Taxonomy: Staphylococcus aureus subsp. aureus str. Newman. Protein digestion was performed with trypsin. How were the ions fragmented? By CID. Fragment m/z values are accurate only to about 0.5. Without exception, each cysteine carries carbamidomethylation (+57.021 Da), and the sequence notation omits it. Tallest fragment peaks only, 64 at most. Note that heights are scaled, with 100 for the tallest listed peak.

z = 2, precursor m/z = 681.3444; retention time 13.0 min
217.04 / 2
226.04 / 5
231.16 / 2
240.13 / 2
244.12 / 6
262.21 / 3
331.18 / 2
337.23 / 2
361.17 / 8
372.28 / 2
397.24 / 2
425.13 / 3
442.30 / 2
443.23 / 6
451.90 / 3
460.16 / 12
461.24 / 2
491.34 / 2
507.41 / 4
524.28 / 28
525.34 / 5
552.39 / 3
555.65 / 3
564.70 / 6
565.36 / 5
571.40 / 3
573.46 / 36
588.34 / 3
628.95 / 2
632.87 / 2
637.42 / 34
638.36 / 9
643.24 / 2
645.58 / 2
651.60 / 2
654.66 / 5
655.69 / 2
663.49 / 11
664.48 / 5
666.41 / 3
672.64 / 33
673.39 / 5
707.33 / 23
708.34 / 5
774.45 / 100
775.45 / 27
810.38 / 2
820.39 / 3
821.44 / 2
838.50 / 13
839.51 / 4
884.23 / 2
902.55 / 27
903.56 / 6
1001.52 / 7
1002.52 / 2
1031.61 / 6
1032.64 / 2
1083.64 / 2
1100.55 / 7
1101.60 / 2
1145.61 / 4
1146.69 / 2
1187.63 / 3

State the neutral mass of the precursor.
1360.674 Da, from (m/z − 1.00728) × 2.

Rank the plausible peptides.
SENEKHLYVSR
Match probability: 99%

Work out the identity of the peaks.
262.21 y2+, 361.17 y3+, 524.28 y4+, 637.42 y5+, 774.45 y6+, 902.55 y7+, 451.90 y7++, 1031.61 y8+, 1145.61 y9+, 573.46 y9++, 331.18 b3+, 460.16 b4+, 588.34 b5+, 838.50 b7+, 1001.52 b8+, 1100.55 b9+, 1187.63 b10+, 244.12 y2-H2O+, 443.23 b4-NH3+, 571.40 b5-NH3+, 707.33 b6-H2O+, 820.39 b7-H2O+, 672.64 p-H2O++, 461.24 b4+ M+1, 525.34 y4+ M+1, 638.36 y5+ M+1, 775.45 y6+ M+1, 839.51 b7+ M+1, 903.56 y7+ M+1, 1002.52 b8+ M+1, 1032.64 y8+ M+1, 1101.60 b9+ M+1, 1146.69 y9+ M+1

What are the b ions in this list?
b3, b4, b5, b7, b8, b9 and b10.

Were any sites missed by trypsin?
1 missed: after K5.